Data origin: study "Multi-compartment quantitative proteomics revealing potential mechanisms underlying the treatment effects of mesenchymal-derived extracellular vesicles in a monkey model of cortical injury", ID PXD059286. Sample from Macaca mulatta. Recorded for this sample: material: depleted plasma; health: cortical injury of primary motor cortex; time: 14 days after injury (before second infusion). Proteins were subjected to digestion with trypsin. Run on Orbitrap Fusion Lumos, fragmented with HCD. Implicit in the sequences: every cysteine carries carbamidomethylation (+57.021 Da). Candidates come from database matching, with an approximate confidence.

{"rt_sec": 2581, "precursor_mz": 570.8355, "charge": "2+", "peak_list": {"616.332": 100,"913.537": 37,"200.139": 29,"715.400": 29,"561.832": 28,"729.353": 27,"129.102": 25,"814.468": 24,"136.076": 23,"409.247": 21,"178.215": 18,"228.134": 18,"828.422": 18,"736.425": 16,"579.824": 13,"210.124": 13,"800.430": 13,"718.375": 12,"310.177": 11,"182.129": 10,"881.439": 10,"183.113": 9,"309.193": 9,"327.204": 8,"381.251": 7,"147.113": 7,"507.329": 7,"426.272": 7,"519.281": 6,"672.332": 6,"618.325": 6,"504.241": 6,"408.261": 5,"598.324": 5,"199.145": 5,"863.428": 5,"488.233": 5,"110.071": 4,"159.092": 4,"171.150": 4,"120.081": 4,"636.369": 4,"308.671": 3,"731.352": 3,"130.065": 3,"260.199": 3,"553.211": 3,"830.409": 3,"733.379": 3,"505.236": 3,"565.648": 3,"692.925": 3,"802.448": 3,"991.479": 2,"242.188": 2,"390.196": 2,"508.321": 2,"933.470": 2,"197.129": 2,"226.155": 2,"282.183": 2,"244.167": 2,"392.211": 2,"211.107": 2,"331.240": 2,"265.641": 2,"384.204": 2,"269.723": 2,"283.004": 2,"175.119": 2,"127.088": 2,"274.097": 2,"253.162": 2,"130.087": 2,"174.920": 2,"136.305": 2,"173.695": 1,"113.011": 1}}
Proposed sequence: QVVVVPPTSSK, probability 99%
Modified residues: none
Formula: C51H89N13O16
Calculated mass: 1139.6550 Da
Explained intensity: 58%
Species: Macaca mulatta
Residues the ladder does not order: Q1-V2, P7-S10
Assignments: 147.113 (y1), 519.281 (y5), 616.332 (y6), 308.671 (y6++), 715.400 (y7), 814.468 (y8), 913.537 (y9), 228.134 (b2), 327.204 (b3), 426.272 (b4), 129.102 (y1-H2O), 130.087 (y1-NH3), 598.324 (y6-H2O), 210.124 (b2-H2O), 211.107 (b2-NH3), 309.193 (b3-H2O), 310.177 (b3-NH3), 408.261 (b4-H2O), 409.247 (b4-NH3), 507.329 (b5-H2O), 200.139 (a2), 561.832 (p-H2O++), 171.150 (internal VV-CO), 197.129 (internal VP), 199.145 (internal VV)